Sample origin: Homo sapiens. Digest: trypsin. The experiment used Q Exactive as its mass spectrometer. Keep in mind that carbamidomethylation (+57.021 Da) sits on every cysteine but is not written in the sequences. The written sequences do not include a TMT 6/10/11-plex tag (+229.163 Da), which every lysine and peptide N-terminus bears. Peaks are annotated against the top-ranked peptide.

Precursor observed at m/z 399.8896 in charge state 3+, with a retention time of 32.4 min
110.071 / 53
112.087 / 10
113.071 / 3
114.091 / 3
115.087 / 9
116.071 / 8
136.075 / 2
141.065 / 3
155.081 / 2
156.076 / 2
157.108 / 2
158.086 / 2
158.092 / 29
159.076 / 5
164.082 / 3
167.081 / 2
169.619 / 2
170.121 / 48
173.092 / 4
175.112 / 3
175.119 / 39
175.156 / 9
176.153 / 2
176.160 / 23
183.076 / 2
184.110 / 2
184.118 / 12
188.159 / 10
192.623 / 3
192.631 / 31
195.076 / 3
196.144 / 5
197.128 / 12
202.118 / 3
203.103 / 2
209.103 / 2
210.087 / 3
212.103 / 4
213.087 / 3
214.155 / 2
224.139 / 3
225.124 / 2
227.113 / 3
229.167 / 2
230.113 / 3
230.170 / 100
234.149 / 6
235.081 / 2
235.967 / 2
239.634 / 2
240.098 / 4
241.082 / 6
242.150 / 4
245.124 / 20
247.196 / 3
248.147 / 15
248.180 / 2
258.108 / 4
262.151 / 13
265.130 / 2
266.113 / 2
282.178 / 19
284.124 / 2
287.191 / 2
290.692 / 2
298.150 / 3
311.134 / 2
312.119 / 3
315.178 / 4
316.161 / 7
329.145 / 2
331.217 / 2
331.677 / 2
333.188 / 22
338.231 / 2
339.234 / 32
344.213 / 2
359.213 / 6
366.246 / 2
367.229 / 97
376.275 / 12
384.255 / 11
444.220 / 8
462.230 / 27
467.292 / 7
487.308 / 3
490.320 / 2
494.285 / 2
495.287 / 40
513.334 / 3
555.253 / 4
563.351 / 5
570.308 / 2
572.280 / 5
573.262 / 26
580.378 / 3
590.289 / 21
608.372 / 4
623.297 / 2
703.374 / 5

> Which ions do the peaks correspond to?
| m/z | ion |
|---|---|
| 175.119 | y1 +R |
| 262.151 | y2 +S |
| 333.188 | y3 +A |
| 462.230 | y4 +E |
| 590.289 | y5 +Q |
| 703.374 | y6 +L |
| 367.229 | b1 +H |
| 184.118 | b1(2+) |
| 495.287 | b2 +Q |
| 248.147 | b2(2+) |
| 608.372 | b3 +L |
| 157.108 | y1-H2O |
| 158.092 | y1-NH3 |
| 245.124 | y2-NH3 |
| 315.178 | y3-H2O |
| 316.161 | y3-NH3 |
| 444.220 | y4-H2O |
| 572.280 | y5-H2O |
| 573.262 | y5-NH3 |
| 239.634 | b2-NH3(2+) |
| 339.234 | a1 |
| 467.292 | a2 |
| 580.378 | a3 |
| 141.065 | int AS-H2O |
| 159.076 | int AS |
| 214.155 | int QL-CO |
| 230.113 | int QE-CO |
| 240.098 | int QE-H2O |
| 242.150 | int QL |
| 258.108 | int QE |
| 311.134 | int QEA-H2O |
| 329.145 | int QEA |
| 110.071 | H immonium |
| 112.087 | R-NH3 immonium |
| 230.170 | cleaved tag |

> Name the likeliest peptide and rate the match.
HQLQEASR (confidence 0.99)

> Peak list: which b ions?
b1, b2 and b3.

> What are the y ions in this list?
y1, y2, y3, y4, y5 and y6.

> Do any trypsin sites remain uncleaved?
The peptide contains none.